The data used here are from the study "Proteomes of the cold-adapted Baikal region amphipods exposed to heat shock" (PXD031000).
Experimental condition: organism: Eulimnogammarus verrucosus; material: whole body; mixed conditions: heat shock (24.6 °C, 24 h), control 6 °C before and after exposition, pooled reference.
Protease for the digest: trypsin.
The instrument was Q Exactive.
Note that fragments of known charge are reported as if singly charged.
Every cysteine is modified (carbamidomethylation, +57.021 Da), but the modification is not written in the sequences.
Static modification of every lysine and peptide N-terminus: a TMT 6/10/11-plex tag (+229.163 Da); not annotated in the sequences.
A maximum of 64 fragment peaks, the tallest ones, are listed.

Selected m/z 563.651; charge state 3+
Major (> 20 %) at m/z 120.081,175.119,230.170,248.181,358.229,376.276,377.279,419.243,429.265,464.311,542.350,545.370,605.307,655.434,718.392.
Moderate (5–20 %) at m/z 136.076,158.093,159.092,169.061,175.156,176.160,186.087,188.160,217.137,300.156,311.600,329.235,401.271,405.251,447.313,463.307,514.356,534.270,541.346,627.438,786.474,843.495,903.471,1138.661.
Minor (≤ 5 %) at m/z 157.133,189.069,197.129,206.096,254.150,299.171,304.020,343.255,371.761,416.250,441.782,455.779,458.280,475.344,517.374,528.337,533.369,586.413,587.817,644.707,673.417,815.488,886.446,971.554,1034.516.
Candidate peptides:
1) QALLMGQLADMLR - 0.99
Modifications: only the fixed ones
Bond coverage: 11 of 12
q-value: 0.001
Explained peaks:
158.093	y1-NH3
175.119	y1
186.087	internal GQ
189.069	internal MG
230.170	tag ion
299.171	internal GQL
300.156	internal LAD
358.229	b1
401.271	a2
419.243	y3
429.265	b2
514.356	a3
534.270	y4
542.350	b3
605.307	y5
627.438	a4
655.434	b4
718.392	y6
786.474	b5
843.495	b6
886.446	y8-NH3
903.471	y8
971.554	b7
1034.516	y9